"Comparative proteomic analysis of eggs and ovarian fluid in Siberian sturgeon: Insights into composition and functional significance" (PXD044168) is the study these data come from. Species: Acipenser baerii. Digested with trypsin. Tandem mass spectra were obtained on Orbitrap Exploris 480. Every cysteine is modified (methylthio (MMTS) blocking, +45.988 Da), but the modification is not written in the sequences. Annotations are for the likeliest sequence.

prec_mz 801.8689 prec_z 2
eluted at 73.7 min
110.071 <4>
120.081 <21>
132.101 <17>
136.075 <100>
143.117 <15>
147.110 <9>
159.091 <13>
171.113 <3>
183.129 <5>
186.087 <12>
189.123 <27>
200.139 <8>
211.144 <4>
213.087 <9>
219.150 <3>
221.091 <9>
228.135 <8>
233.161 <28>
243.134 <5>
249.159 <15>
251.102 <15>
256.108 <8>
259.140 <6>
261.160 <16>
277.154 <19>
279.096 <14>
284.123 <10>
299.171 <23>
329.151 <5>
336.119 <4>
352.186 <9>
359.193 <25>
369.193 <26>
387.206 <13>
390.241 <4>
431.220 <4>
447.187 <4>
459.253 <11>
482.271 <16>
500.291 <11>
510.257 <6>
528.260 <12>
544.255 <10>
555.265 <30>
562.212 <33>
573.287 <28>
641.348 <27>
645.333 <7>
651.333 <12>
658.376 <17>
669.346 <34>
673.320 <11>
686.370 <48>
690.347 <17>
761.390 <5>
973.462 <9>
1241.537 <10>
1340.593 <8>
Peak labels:
mz,ion
132.10,y1
136.08,Imm-Y
171.11,y2-H2O
189.12,y2
249.16,a2
259.14,b2-H2O
277.15,b2
284.12,internal PDA
336.12,internal DYG
352.19,y3
390.24,b3
447.19,internal PDAY
562.21,internal PDAYD
673.32,b6-NH3
690.35,b6
973.46,b9
First choice: LYLEGNPDAYDYGL
Reliability: 0.99
Chemical formula: C74H103N15O25
Theoretical neutral mass: 1601.7250 Da
Error: -1.1 ppm
Explained intensity: 33%
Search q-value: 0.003
Neutral mass: 1601.723 Da
Order not shown by the fragments: L1-Y2, E4-N6, P7-A9, Y10-D11